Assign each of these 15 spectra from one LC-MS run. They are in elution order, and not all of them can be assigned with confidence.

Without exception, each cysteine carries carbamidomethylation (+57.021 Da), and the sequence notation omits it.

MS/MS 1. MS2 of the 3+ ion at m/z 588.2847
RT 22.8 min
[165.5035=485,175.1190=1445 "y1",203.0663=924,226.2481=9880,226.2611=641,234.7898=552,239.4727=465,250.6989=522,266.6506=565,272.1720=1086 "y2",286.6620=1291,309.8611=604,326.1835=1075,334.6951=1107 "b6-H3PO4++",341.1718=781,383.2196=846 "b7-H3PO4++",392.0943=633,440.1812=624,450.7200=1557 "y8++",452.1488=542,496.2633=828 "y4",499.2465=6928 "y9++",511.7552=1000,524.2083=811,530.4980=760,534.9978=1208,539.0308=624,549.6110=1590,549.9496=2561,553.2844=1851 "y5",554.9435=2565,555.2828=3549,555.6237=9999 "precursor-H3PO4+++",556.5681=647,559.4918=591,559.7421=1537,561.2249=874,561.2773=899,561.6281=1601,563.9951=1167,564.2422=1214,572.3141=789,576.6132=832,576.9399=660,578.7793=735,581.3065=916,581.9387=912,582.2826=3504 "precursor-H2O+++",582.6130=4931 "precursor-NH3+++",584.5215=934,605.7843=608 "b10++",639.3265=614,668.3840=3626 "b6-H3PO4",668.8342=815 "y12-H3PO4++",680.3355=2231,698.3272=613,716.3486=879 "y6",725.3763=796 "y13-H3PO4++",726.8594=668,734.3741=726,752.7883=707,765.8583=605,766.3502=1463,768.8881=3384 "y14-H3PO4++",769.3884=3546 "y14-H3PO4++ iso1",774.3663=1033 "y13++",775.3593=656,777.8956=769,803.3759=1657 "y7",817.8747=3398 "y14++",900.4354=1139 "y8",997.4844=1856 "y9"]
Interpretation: KSLNRS(+79.97)PPSYGSHPR - good; KS(+79.97)LNRSPPSYGSHPR - speculative
Localization is not certain.

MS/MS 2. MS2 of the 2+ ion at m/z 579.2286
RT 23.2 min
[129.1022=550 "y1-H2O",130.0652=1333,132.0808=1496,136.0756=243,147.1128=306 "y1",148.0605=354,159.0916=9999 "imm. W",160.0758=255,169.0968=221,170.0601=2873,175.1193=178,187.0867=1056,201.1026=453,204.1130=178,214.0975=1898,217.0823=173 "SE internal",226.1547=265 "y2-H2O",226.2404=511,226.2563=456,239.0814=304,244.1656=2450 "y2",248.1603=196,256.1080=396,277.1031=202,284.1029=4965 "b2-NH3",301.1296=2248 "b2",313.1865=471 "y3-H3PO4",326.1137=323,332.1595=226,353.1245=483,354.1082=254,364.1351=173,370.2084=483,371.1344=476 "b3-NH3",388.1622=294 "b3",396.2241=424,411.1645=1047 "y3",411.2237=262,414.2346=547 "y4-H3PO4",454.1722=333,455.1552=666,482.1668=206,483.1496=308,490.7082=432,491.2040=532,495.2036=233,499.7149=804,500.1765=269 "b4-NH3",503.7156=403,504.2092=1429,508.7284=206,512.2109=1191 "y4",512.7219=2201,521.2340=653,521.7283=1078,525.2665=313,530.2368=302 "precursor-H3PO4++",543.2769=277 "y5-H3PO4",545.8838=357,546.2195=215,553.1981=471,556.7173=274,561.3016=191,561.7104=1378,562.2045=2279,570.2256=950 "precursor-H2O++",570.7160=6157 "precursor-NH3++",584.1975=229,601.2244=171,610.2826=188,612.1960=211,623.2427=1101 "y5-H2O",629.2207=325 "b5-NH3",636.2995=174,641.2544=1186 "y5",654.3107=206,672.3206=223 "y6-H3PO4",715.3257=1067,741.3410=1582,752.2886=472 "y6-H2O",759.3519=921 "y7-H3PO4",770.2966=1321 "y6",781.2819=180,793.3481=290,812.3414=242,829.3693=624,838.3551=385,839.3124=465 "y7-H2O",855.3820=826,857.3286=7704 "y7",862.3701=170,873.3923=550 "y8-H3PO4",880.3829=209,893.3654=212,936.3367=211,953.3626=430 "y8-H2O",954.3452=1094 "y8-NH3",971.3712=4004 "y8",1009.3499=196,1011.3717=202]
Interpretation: WNSEETS(+79.97)PK - firm

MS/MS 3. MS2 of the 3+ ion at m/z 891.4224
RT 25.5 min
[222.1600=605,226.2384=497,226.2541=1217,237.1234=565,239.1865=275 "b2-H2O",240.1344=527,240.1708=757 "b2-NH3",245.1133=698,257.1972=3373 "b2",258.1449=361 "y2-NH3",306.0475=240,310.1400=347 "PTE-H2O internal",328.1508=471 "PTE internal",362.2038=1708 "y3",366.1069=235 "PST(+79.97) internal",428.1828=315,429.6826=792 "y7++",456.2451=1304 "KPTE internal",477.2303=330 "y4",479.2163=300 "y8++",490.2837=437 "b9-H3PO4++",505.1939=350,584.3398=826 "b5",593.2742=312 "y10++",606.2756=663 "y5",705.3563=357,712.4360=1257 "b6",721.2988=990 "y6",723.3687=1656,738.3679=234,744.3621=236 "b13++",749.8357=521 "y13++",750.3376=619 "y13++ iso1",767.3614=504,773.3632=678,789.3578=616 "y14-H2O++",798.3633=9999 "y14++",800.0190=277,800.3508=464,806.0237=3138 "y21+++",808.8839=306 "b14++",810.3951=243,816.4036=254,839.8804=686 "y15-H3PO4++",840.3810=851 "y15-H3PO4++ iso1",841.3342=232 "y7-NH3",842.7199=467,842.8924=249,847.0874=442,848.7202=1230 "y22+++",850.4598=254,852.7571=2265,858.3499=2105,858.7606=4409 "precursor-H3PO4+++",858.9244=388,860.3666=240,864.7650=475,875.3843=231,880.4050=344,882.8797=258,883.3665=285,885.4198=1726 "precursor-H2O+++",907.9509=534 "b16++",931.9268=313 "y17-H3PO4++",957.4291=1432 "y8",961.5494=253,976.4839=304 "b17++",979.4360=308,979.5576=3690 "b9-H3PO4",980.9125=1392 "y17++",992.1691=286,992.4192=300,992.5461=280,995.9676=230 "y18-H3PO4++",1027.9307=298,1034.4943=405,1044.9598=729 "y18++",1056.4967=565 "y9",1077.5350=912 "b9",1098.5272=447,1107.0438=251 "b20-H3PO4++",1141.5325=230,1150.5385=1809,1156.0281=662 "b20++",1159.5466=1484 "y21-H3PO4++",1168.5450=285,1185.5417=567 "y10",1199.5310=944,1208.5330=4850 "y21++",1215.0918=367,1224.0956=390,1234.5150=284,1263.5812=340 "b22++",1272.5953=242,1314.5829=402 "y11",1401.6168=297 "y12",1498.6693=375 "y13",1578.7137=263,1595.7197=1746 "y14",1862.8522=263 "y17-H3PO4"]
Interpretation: KKPTEKPST(+79.97)PPSEEVVHDEDSQK - good; KKPTEKPS(+79.97)TPPSEEVVHDEDSQK - speculative
Localization is not certain.

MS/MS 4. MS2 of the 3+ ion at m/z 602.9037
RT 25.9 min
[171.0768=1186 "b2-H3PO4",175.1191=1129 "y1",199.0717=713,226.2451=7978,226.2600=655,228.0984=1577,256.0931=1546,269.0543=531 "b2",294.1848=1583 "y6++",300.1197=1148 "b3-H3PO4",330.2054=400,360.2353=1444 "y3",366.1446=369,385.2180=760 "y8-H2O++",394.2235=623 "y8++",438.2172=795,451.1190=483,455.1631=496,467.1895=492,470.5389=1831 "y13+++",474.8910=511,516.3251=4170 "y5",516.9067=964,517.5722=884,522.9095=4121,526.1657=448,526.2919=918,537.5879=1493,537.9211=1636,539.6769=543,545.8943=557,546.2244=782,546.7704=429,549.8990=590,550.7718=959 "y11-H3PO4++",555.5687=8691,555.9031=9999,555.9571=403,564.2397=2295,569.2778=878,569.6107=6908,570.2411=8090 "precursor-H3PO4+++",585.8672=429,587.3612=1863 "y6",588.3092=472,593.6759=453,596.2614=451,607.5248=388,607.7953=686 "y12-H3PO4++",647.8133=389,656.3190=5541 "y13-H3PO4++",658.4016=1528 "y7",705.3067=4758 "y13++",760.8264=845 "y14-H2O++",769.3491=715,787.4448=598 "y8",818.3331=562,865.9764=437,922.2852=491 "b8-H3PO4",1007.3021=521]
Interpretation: T(+79.97)SEPNS(+79.97)EDEAAGVGKR - tentative; TS(+79.97)EPNS(+79.97)EDEAAGVGKR - tentative
Localization is not certain.

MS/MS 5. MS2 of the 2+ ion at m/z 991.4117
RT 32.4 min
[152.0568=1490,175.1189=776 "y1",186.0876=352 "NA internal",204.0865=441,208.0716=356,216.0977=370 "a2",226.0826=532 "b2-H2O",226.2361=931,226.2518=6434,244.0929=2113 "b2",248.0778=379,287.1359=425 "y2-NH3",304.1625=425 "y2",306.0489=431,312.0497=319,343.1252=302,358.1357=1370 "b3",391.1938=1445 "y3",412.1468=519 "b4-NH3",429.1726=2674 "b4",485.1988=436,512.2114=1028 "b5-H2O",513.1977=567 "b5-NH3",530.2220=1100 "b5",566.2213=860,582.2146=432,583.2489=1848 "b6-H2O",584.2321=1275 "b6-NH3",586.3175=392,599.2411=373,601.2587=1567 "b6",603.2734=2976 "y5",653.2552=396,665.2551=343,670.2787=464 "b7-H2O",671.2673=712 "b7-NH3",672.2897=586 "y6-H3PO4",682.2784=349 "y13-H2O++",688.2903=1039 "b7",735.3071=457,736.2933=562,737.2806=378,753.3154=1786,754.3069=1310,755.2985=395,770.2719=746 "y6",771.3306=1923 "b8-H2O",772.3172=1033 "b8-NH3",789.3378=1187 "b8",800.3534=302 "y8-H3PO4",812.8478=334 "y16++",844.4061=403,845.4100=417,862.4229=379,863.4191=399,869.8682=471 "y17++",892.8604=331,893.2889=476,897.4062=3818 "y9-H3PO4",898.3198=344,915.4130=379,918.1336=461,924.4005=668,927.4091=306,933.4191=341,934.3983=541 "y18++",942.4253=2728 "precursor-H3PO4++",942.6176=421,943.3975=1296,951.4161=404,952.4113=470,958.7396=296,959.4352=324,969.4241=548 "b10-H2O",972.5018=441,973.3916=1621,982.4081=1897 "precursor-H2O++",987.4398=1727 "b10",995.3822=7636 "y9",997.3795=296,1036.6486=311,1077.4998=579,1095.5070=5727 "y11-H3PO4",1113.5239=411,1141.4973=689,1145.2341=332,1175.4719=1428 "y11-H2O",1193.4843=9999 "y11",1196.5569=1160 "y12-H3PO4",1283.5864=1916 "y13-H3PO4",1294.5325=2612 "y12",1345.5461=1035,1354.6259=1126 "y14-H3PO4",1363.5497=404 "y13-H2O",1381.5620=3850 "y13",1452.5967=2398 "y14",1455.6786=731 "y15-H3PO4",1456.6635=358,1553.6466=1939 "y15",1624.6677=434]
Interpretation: NENATASTPTPGAS(+79.97)PDSER - firm

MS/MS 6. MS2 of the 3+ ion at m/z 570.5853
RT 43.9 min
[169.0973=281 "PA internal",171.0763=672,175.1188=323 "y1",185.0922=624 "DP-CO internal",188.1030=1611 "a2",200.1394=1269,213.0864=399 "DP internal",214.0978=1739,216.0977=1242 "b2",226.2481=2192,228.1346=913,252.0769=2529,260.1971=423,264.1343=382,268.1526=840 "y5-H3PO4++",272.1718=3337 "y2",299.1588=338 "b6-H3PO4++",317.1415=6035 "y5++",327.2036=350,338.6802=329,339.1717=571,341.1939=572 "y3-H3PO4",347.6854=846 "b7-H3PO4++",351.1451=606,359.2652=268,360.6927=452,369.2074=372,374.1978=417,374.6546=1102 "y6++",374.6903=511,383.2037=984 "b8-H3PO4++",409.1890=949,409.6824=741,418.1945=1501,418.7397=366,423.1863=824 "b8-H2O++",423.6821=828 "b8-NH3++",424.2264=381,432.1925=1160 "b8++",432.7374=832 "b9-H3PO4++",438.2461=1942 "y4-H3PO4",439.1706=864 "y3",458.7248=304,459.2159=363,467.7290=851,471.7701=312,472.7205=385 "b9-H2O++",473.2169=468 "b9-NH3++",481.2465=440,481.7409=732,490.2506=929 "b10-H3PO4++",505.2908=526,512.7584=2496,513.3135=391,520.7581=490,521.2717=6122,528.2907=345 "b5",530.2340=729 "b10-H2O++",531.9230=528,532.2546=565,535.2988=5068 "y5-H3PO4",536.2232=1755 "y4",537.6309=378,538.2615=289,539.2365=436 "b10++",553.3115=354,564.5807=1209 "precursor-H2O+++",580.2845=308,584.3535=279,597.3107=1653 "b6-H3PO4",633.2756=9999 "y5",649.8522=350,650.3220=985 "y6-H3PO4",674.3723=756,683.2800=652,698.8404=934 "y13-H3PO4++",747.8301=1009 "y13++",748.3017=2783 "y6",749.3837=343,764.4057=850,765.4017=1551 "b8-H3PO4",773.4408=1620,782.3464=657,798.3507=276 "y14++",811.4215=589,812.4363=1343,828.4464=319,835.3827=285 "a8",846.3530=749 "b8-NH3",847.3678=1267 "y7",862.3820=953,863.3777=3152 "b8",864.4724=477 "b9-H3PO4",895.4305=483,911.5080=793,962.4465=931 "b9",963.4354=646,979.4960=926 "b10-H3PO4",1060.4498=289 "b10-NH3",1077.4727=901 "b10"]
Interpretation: NTGRVS(+79.97)PAVDPPS(+79.97)PR - firm

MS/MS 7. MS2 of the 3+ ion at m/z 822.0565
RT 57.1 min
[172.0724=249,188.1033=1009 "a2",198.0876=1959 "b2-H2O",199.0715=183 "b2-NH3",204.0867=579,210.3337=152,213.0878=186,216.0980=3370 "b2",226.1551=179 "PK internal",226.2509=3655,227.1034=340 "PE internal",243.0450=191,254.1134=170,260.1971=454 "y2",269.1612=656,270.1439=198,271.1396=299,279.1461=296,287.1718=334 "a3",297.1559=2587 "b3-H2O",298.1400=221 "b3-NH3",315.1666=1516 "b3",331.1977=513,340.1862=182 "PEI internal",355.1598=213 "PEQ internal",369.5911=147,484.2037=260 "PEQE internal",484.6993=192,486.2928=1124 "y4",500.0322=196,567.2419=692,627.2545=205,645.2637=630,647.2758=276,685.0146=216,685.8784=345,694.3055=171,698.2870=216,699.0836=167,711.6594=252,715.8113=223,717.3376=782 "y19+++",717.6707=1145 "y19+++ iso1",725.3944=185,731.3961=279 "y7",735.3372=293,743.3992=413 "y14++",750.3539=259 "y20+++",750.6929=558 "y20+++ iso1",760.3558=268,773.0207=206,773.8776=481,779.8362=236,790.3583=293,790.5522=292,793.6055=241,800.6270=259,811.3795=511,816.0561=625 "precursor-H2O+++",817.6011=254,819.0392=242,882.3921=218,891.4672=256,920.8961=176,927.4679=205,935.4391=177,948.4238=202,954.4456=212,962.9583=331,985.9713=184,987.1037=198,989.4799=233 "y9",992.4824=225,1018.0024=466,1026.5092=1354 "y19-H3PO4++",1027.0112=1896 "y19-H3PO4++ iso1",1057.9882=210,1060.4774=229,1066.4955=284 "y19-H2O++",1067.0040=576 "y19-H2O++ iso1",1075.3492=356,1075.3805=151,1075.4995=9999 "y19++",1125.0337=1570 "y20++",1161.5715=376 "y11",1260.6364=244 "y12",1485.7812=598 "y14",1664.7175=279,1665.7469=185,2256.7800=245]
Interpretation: NTVPEQET(+79.97)PKVATEESSAPEIK - good

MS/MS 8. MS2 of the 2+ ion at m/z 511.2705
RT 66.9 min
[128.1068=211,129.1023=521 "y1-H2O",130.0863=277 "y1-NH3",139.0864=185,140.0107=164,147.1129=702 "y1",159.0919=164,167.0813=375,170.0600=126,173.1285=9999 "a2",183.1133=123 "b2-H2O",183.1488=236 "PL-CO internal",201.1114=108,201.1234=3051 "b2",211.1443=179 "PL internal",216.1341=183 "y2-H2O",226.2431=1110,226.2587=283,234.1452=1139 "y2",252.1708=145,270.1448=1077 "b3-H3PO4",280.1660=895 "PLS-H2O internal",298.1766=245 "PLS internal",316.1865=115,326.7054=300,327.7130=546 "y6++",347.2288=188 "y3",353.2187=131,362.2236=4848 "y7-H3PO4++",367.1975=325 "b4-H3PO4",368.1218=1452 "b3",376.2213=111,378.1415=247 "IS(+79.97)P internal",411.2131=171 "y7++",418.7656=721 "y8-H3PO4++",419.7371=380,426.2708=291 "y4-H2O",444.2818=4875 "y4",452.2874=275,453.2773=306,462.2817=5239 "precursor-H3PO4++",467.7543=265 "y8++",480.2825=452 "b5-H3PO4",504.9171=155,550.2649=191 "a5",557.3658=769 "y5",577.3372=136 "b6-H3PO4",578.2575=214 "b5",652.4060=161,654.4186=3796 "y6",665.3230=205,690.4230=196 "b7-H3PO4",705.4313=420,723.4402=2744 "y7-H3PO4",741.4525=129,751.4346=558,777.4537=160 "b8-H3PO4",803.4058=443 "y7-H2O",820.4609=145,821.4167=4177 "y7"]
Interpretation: SIS(+79.97)PLPLSK - firm

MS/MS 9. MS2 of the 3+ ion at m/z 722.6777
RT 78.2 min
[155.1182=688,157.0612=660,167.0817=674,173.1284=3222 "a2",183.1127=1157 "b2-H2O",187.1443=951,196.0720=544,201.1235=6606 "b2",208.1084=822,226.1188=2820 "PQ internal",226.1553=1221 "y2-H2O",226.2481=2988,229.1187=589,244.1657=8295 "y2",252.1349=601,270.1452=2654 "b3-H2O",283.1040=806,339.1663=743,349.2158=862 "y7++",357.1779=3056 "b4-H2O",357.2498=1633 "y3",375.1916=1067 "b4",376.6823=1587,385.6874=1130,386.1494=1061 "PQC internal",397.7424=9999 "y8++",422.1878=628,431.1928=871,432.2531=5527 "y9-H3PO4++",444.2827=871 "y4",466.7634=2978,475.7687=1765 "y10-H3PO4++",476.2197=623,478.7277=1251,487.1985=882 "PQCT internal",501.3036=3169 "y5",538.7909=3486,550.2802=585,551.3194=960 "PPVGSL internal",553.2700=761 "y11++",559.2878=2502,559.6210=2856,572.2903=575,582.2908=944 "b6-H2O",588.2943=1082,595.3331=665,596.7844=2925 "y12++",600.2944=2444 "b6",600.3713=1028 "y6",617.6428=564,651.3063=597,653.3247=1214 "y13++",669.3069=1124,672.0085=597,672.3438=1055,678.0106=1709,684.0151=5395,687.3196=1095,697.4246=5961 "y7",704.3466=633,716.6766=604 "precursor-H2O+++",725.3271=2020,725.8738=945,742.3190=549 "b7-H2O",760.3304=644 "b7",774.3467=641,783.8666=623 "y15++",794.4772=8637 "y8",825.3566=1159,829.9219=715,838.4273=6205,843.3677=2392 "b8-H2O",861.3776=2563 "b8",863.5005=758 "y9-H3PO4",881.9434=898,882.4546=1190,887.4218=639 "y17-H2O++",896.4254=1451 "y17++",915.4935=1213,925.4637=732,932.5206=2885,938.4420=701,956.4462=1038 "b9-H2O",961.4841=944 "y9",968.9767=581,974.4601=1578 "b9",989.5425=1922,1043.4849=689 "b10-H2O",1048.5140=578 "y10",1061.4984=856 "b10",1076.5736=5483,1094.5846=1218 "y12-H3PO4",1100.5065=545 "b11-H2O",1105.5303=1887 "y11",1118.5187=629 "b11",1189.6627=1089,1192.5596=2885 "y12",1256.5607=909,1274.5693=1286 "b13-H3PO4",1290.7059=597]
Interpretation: LSSSPQCTLSGSS(+79.97)PPVGSLPK - firm

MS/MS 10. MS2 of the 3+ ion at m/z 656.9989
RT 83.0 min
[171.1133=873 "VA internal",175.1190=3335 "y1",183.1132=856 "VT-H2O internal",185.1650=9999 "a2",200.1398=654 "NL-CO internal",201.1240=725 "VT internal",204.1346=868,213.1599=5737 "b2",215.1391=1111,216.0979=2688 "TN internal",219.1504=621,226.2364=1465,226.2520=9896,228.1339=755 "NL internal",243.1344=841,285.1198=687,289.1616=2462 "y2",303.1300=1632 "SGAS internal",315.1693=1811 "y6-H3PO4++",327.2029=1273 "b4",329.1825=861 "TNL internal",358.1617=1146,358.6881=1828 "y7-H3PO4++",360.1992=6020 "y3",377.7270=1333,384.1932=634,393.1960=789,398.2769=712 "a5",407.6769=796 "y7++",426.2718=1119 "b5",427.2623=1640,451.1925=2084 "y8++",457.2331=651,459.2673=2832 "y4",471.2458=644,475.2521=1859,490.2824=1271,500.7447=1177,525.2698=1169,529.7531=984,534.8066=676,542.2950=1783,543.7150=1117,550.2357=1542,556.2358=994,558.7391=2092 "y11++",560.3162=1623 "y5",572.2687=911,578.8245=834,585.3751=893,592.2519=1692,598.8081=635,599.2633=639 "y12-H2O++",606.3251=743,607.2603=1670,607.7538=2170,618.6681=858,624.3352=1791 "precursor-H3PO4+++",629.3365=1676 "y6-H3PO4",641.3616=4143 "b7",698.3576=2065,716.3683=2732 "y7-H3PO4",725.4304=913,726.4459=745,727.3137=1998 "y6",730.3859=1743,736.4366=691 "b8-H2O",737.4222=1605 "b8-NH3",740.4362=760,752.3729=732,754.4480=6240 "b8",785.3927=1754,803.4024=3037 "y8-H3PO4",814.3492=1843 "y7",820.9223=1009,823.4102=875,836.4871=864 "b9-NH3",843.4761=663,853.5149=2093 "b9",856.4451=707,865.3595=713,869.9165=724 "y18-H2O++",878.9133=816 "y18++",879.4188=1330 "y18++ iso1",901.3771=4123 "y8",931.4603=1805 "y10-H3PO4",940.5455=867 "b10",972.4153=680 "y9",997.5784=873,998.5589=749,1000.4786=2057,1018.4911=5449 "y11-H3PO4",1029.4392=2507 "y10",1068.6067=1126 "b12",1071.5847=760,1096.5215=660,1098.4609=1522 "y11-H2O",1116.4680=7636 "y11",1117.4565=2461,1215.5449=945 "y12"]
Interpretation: LVGGVTNLVSGASSS(+79.97)TVANR - good

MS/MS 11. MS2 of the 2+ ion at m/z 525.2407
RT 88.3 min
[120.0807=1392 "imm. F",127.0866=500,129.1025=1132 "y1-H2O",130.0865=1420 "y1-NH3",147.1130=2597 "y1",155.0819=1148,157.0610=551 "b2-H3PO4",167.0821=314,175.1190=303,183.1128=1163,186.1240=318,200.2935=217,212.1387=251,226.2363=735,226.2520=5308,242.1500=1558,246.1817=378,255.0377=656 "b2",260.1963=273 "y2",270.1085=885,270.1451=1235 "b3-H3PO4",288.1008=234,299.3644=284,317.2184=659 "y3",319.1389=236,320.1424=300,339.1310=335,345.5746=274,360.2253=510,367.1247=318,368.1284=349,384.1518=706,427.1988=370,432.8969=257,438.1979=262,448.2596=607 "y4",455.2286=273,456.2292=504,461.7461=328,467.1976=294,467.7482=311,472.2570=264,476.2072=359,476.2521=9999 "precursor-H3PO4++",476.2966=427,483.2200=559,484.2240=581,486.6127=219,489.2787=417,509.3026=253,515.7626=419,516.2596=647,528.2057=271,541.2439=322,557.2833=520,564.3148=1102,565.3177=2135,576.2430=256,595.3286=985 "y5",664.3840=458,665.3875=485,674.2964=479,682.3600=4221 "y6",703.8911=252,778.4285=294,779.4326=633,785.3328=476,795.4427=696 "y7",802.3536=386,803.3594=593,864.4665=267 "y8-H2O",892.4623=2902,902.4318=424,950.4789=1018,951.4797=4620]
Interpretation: S(+79.97)SLSFMGIK - tentative; SS(+79.97)LSFMGIK - tentative
Localization is not certain.

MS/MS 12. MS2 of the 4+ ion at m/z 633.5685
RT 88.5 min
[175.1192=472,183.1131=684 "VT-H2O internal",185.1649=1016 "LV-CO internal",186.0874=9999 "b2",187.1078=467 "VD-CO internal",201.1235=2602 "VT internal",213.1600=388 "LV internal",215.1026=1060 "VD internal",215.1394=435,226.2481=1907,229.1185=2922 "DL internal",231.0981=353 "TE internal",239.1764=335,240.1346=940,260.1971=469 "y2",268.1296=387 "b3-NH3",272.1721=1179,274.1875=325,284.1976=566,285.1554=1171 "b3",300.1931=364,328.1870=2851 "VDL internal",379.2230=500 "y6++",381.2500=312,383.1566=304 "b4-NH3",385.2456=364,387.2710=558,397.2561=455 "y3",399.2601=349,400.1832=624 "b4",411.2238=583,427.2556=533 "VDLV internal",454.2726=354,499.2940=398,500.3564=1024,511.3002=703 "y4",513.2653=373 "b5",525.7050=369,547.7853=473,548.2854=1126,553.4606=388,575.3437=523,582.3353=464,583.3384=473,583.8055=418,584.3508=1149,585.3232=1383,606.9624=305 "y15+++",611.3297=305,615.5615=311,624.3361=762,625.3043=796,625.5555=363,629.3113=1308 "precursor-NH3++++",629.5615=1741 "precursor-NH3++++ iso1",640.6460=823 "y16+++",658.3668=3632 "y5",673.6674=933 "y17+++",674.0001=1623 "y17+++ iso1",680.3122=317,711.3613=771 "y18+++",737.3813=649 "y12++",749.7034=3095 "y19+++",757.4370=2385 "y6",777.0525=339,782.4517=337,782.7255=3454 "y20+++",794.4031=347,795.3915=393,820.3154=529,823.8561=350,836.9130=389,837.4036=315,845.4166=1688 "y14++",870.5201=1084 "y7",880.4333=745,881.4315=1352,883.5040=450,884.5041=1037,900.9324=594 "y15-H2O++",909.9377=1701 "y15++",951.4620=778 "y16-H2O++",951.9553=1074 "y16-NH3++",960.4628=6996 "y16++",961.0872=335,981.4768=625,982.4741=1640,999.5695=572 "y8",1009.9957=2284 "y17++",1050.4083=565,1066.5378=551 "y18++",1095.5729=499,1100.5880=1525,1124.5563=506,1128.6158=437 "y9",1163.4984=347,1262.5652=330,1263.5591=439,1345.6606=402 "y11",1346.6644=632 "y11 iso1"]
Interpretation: GQVDLVTETDKGCEELVFNHLK - firm

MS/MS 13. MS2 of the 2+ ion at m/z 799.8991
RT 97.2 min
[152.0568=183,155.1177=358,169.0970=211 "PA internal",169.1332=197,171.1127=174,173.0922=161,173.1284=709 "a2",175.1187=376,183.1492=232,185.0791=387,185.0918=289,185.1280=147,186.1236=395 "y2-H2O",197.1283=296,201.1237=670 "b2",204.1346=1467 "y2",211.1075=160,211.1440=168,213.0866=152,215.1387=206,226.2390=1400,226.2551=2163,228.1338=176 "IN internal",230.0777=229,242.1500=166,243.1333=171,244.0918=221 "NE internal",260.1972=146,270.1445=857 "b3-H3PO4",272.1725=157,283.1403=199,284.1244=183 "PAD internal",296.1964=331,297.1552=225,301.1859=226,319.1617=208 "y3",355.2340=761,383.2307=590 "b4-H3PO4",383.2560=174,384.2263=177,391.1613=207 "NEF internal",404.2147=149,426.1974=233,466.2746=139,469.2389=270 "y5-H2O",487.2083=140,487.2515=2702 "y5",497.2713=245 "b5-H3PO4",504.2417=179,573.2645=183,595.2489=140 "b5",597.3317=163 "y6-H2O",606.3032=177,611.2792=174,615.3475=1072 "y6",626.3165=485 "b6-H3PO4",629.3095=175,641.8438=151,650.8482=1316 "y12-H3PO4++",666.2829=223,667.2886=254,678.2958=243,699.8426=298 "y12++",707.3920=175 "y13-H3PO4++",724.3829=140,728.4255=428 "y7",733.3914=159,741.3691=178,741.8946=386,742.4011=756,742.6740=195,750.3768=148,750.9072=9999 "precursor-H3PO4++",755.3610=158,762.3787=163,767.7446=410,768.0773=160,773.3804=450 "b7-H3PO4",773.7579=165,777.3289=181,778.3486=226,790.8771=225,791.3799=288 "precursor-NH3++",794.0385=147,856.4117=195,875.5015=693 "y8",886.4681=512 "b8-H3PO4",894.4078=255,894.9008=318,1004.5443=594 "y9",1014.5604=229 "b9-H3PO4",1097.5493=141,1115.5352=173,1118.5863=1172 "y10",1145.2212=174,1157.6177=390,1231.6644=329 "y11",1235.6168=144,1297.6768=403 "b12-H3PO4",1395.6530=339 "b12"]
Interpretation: SLS(+79.97)INEFLKPADGK - firm

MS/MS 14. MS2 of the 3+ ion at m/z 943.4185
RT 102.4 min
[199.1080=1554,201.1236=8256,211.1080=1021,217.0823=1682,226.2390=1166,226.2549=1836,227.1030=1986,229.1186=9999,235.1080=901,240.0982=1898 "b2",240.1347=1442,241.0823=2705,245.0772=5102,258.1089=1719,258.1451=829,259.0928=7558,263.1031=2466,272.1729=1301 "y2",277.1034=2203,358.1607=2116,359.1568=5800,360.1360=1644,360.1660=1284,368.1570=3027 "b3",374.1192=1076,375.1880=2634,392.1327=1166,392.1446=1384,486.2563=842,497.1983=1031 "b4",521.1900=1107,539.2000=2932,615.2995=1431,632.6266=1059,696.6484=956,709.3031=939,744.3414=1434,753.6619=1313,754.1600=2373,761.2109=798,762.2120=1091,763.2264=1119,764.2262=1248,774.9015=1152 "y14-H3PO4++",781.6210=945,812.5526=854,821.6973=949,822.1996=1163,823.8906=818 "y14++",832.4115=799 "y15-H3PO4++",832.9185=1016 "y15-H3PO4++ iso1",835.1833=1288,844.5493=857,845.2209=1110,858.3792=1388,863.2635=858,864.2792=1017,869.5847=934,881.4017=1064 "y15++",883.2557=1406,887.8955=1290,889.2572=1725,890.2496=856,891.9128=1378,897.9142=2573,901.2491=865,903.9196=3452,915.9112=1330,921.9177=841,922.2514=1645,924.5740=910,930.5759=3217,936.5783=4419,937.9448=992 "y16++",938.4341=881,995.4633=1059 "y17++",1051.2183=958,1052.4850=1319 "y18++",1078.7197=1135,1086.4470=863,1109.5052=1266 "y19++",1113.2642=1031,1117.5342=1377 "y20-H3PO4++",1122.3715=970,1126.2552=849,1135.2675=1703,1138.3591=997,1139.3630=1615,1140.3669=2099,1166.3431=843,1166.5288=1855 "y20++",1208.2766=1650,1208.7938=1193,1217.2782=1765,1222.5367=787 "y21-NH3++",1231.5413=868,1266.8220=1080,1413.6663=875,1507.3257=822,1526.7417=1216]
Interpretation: (-17.03)-QQQENNNDLDSFFNS(+79.97)VSRPSSVPR - speculative; (-17.03)-QQQENNNDLDS(+79.97)FFNSVSRPSSVPR - speculative; (-17.03)-QQQENNNDLDSFFNSVSRPSS(+79.97)VPR - speculative; (-17.03)-QQQENNNDLDSFFNSVS(+79.97)RPSSVPR - speculative
Localization is not certain.

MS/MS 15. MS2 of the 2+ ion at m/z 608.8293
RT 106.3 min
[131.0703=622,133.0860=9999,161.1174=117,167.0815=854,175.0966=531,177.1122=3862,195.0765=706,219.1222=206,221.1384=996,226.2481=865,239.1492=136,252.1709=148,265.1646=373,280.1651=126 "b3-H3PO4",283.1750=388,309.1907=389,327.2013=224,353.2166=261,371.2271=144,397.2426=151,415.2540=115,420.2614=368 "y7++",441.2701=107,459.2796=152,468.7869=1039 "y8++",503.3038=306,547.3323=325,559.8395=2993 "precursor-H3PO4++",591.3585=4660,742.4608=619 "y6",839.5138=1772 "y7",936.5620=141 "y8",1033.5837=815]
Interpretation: IS(+79.97)PPPLLFPR - good

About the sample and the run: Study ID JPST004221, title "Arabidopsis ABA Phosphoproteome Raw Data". The sample was taken from Arabidopsis thaliana. Sample details: strain: Col-0; genotype: wild type; material: shoot; treatment: abscisic acid (ABA); dose: 50 µM; time: 90 min; extract: phosphopeptide enrichment (HAMMOC). Proteins were proteolysed with trypsin. Instrument: Q Exactive (fragmentation by HCD).